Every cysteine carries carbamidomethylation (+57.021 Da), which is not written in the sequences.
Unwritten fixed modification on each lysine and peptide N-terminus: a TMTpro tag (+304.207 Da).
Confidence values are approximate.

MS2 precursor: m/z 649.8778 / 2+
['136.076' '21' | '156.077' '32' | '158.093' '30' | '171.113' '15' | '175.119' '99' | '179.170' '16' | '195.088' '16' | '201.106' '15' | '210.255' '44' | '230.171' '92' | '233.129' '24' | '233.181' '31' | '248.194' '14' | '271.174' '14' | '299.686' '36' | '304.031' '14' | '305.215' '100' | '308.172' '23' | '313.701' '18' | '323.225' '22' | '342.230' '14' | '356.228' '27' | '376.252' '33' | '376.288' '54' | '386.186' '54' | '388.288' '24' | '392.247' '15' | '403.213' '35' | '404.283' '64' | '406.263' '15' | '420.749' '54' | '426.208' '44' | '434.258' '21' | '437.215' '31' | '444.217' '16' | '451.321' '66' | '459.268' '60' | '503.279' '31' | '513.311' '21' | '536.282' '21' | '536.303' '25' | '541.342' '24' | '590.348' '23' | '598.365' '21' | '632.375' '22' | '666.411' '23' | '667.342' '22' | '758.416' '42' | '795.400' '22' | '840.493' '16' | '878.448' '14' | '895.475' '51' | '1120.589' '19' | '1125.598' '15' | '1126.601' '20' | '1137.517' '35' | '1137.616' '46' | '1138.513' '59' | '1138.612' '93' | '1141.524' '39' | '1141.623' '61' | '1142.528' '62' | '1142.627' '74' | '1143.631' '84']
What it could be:
* VHGLEVQGR | almost certain
PTMs: only the fixed ones | Mass error: -1.3 ppm
Annotated peaks: 158.093 (y1-NH3), 175.119 (y1), 305.215 (tag ion), 308.172 (HGL internal), 356.228 (b4++), 376.288 (a1), 404.283 (b1), 420.749 (b5++), 437.215 (HGLE internal), 459.268 (y4), 541.342 (b2), 598.365 (b3), 758.416 (y7), 840.493 (b5), 878.448 (y8-NH3), 895.475 (y8)

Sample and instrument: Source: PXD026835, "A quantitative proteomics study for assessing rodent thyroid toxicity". Organism of origin: Rattus norvegicus. Tissue lysed in RIPA buffer with inhibitors; SP3 digestion with trypsin; TMTpro 16-plex labelling; two fractions; nano-LC (UltiMate 3000, NanoMate ESI) on Q Exactive HF, top-15 data-dependent acquisition. Conditions of this sample: strain: Wistar (RjHan:WI), male; material: liver; fraction: 1. Cleaved with trypsin. Which instrument and fragmentation? Q Exactive HF and HCD.